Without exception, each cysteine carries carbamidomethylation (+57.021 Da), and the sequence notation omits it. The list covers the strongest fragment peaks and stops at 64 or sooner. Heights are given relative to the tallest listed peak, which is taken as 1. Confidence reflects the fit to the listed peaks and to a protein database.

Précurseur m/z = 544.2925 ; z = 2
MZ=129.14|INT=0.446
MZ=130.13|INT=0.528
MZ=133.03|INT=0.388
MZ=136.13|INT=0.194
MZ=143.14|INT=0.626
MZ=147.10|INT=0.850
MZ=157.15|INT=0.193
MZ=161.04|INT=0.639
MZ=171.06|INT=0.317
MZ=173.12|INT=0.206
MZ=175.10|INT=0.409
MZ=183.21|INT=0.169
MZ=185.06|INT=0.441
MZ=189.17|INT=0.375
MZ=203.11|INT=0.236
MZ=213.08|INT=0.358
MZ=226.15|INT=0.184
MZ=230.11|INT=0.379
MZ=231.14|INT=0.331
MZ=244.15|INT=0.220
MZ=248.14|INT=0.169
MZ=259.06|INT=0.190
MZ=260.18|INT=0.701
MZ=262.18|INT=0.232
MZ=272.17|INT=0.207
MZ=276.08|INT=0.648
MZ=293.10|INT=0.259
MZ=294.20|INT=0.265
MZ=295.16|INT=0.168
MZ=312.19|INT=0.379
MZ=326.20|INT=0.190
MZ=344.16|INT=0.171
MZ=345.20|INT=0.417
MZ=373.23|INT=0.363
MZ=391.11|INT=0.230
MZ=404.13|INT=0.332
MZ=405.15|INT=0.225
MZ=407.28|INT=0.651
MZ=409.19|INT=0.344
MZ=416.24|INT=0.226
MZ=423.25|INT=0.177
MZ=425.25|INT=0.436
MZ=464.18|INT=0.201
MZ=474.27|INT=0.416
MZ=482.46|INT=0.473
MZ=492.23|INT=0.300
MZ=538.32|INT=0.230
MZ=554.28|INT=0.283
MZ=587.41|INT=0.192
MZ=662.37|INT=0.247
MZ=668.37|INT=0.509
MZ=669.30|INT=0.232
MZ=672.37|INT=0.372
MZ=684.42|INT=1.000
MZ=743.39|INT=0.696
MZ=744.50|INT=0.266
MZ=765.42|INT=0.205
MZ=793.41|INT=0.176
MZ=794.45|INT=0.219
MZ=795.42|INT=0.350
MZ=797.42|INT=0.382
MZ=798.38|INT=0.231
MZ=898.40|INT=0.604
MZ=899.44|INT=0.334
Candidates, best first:
#1 CDQPLTLLK (99%)
Error: -3.6 ppm | Matched intensity: 26% | Bonds covered: 8 of 8 | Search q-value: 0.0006 | From protein: Protein-L-histidine N-pros-methyltransferase (METTL9, Q9H1A3) | Position in protein: 215-223 | Taxon: Homo sapiens | Neutral mass: 1086.570 Da | Residues the ladder does not order: none
Explained peaks:
| m/z | ion |
|---|---|
| 133.03 | a1 |
| 147.10 | y1 |
| 248.14 | a2 |
| 260.18 | y2 |
| 276.08 | b2 |
| 294.20 | y5++ |
| 373.23 | y3 |
| 404.13 | b3 |
| 464.18 | y8++ |
| 474.27 | y4 |
| 587.41 | y5 |
| 684.42 | y6 |
| 794.45 | y7-H2O |

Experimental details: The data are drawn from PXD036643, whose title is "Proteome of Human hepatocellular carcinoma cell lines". Organism: Homo sapiens. The sample: run type: fraction series; strain: HCCLM3; material: cultured cells; health: hepatocellular carcinoma; medium: DMEM with 10% fetal bovine serum; extract: whole-cell lysate tryptic peptides, high-pH reversed-phase fractionated; fraction: 4. Enzymatic digestion was performed using trypsin. Fragment spectra were generated by HCD and measured on Q Exactive HF. MS2 resolution: low (0.5 m/z tolerance).